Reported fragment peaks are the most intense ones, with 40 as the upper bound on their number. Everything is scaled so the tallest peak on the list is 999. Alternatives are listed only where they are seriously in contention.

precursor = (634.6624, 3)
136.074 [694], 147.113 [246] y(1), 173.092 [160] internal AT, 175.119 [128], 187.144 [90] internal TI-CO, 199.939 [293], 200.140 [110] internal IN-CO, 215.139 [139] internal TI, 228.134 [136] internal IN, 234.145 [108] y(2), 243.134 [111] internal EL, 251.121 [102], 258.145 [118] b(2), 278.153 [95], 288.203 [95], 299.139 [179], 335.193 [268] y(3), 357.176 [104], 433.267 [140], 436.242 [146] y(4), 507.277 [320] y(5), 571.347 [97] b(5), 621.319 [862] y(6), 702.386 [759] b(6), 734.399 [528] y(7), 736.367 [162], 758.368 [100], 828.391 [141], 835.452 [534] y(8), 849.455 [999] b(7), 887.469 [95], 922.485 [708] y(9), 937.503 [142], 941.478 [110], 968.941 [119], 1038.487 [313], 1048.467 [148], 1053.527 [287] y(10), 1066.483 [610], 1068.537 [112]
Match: KELISMFMSTINATTSK 99%
Chemical formula: C82H140N20O27S2
Theoretical neutral mass: 1900.9638 Da
Mass error: +0.8 ppm
Matched intensity: 63%
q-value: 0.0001
Protein: Large ribosomal subunit protein uL10 (rplJ, A0A0B7GYU5)
Protein positions: 137-153
Measured neutral mass: 1900.965 Da

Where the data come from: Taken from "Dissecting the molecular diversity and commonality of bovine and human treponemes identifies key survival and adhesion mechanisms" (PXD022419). Peptides were generated by digestion with trypsin. Instrument: Q Exactive.